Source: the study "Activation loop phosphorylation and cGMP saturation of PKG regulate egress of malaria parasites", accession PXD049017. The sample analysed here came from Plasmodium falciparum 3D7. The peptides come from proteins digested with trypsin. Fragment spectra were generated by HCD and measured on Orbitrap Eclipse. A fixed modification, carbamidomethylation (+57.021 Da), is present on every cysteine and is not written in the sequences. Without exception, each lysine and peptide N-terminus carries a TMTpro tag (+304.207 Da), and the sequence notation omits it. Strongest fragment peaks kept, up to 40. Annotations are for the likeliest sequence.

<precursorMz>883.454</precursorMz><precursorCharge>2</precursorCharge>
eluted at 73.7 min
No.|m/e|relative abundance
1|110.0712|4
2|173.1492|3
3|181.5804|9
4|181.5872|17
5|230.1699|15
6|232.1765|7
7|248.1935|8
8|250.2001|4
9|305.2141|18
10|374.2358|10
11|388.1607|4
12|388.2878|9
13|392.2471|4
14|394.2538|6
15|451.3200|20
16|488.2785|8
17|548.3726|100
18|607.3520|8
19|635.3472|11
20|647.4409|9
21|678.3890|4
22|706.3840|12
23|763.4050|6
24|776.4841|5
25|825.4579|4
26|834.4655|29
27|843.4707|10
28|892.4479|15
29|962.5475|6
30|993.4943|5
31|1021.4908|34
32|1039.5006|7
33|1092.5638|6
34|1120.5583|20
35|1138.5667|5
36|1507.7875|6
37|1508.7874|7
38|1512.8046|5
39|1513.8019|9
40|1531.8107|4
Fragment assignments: {"tag ion": 305.2141, "y1": 451.3200, "b2-H3PO4": 488.2785, "y2": 548.3726, "b3-H3PO4": 635.3472, "y3": 647.4409, "b4-H3PO4": 706.3840, "b5-H3PO4": 763.4050, "y4": 776.4841, "parent-H3PO4^2": 834.4655, "b6-H3PO4": 892.4479, "y6": 962.5475, "b7-H3PO4": 1021.4908, "b8-H3PO4": 1120.5583}
First choice: S(ph)NFAGEEVPK (prob. 0.99)
Modified residues: phosphorylation on S1
Formula: C63[13C]14H123N14[15N]4O26P
Share of listed intensity explained: 62%
Cleavages seen: 5 of 9
From protein: Dual 3',5'-cyclic-AMP and -GMP phosphodiesterase beta (PDEbeta, Q8I6Z7)
Protein's organism: Plasmodium falciparum
Observed mass: 1764.893 Da